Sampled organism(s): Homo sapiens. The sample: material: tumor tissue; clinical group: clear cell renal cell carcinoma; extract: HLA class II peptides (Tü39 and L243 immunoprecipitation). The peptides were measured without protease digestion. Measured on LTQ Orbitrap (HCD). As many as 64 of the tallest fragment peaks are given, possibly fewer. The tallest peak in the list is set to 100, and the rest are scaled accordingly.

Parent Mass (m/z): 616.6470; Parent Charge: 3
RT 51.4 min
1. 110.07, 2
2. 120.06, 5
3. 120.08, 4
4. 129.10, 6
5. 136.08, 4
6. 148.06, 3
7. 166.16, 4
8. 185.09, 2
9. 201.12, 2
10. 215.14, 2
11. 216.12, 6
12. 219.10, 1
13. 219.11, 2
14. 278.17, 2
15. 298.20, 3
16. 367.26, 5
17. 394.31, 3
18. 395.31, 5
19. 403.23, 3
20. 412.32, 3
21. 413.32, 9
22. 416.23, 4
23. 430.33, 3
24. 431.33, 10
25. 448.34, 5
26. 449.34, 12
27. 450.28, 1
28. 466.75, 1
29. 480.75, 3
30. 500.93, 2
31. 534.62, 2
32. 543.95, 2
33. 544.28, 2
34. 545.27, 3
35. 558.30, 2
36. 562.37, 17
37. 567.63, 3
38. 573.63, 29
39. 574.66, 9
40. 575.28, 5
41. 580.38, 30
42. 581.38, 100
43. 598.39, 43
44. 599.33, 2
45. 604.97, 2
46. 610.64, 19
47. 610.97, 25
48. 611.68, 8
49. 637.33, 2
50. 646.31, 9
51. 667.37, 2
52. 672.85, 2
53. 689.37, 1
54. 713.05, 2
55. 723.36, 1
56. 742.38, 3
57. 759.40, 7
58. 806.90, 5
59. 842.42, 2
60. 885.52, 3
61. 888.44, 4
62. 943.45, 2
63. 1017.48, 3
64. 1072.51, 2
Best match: ELRRFEEELAAREAE
Conf.: 99%
Formula: C78H126N24O28 | Monoisotopic mass: 1846.9173 Da | Intensity explained: 29% | Bond coverage: 10 of 14 | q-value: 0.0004 | Protein: Nucleobindin-1 (NUCB1, Q02818) | Residues: 346-360 | Protein's organism: Homo sapiens | Residues the ladder does not order: L2-R4, F5-E6, R12-E13
Marked peaks: F immonium = 120.08 | y1 = 148.06 | a2 = 215.14 | y2 = 219.10 | b4 2+ = 278.17 | b6 2+ = 416.23 | b7 2+ = 480.75 | b8 2+ = 545.27 | y14 3+ = 573.63 | y5 = 575.28 | p-H2O 3+ = 610.64 | p-NH3 3+ = 610.97 | b10 2+ = 637.33 | y6 = 646.31 | b11 2+ = 672.85 | y7 = 759.40 | b13-NH3 2+ = 806.90 | b14-NH3 2+ = 842.42 | y8 = 888.44 | b7-NH3 = 943.45 | y9 = 1017.48 | b8-NH3 = 1072.51